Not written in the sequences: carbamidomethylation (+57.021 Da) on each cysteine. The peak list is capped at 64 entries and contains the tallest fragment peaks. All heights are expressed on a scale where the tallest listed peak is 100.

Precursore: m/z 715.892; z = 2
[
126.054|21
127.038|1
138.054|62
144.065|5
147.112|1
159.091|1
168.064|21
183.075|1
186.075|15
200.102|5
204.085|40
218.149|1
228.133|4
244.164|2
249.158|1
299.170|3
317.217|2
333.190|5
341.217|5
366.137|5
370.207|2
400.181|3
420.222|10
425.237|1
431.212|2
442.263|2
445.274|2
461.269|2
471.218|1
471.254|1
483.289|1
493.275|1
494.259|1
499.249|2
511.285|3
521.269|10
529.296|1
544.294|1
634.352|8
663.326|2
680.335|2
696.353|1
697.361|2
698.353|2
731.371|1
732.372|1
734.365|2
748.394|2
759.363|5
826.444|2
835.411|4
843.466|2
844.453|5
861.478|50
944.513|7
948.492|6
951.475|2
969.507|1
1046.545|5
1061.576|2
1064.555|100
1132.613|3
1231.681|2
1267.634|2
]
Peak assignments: y1 = 147.112, b2-NH3 = 183.075, b2 = 200.102, b3 = 299.170, y3 = 317.217, b4 = 370.207, y5 = 461.269, b5 = 483.289, y7 = 663.326, y8 = 734.365, y9 = 835.411, y10 = 948.492, y11 = 1061.576, y12 = 1132.613, y13 = 1231.681, b14-NH3 = 1267.634
Interpretation: AQVAIITASDSGIGK
Probability correct: 0.90
Mods: none; Elemental formula: C61H107N17O22; Monoisotopic mass: 1429.7777 Da; Matched intensity: 8%; Cleavages seen: 10 of 14; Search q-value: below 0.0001; Stretches of unproven order: A1-Q2, S9-D10, S11-G12, I13-G14

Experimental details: Digest: trypsin. Run on Orbitrap Fusion Lumos, fragmented with HCD.